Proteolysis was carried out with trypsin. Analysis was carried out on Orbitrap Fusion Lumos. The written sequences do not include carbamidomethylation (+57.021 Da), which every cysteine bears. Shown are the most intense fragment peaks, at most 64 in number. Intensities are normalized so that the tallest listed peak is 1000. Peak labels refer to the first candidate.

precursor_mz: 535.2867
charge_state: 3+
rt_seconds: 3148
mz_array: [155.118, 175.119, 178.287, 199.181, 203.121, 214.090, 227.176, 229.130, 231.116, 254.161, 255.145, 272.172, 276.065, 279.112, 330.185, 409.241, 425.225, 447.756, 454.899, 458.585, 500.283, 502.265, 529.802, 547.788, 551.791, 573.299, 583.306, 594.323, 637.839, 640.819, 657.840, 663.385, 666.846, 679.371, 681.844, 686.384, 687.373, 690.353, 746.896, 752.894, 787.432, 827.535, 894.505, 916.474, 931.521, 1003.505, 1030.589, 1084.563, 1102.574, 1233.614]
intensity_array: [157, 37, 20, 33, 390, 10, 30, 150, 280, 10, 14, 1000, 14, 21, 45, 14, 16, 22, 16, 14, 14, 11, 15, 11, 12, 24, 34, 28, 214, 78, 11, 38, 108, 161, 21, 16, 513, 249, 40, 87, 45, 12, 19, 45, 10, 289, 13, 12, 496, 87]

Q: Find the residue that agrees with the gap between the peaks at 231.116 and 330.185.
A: The residue matching the gap of 99.069 is valine (V), residue mass 99.068.

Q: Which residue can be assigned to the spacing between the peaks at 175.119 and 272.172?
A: Taking the difference yields 97.053, in agreement with proline (P), residue mass 97.053.

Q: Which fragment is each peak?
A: 175.12 (y1) | 272.17 (y2) | 529.80 (y9^2+) | 594.32 (y10^2+) | 637.84 (y11^2+) | 687.37 (y12^2+) | 458.59 (y12^3+) | 752.89 (y13^2+) | 502.27 (y13^3+) | 231.12 (b2) | 330.19 (b3) | 666.85 (b12^2+) | 254.16 (y2-H2O) | 255.15 (y2-NH3) | 657.84 (b12-H2O^2+) | 203.12 (a2)

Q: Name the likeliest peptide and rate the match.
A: {"VMVSETLSTIRDPR": "confident"}